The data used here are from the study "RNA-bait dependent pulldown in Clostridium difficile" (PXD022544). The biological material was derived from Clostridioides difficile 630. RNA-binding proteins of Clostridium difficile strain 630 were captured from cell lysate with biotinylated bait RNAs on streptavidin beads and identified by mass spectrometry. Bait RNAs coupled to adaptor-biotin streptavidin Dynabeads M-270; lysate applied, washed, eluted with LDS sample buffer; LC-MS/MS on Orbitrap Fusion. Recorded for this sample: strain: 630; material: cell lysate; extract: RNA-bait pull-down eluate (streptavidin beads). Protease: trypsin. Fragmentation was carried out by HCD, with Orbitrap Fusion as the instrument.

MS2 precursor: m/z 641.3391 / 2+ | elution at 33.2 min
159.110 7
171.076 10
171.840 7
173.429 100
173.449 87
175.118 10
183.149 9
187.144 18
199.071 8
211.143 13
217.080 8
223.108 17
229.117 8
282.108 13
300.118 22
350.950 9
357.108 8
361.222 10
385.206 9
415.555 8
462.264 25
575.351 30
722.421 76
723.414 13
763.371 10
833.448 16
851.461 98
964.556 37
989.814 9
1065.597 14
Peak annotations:
175.12,y1+ +R
361.22,y3+ +SV
462.26,y4+ +T
575.35,y5+ +L
722.42,y6+ +F
851.46,y7+ +E
964.56,y8+ +I
1065.60,y9+ +T
217.08,b2+ +ES
833.45,y7-H2O+
199.07,b2-H2O+
300.12,b3-H2O+
Best hit: ESTIEFLTSVR (confidence 99%)
Modifications: none
Chemical formula: C56H92N14O20
Monoisotopic mass: 1280.6612 Da
Error: +1.9 ppm
Matched intensity: 50%
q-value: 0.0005
Source protein: Cytosol non-specific dipeptidase (pepD, Q189Q4)
Measured neutral mass: 1280.664 Da